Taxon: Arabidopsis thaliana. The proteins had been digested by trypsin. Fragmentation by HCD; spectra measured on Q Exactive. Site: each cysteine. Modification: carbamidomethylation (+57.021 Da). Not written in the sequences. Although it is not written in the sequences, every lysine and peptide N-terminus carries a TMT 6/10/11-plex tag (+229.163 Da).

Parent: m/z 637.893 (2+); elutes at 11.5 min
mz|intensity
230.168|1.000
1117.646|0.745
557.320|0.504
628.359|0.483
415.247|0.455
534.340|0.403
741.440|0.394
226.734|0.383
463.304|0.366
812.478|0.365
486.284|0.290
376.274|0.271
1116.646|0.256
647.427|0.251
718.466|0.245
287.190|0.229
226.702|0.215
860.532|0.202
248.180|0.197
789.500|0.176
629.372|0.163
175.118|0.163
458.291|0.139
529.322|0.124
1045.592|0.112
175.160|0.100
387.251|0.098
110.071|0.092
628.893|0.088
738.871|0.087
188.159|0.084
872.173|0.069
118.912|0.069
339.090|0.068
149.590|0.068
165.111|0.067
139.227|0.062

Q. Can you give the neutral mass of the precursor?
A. Take the m/z, subtract 1.00728, multiply what remains by 2, and you get 1273.771 Da.

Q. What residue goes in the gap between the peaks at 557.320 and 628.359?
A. That is a gap of 71.039, so it matches alanine (A) (residue mass 71.037).

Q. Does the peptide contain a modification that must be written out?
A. No modification to report.

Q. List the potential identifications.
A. GQAAALASK
ID confidence: firm, 99%

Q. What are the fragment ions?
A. intact tag at 230.168, b1 at 287.190, y1 at 376.274, a2 at 387.251, b2 at 415.247, a3 at 458.291, y2 at 463.304, b3 at 486.284, a4 at 529.322, y3 at 534.340, b4 at 557.320, b5 at 628.359, prec-NH3 2+ at 629.372, y4 at 647.427, y5 at 718.466, b6 at 741.440, y6 at 789.500, b7 at 812.478, y7 at 860.532

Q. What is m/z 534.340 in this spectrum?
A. That's y3 at m/z 534.340, in other words the last 3 residues (ASK), charge 1+.

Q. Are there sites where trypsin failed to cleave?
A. None were missed.

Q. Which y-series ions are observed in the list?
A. y1, y2, y3, y4, y5, y6 and y7.

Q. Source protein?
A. Large ribosomal subunit protein uL2x (RPL8C, Q42064), residues 248 to 256.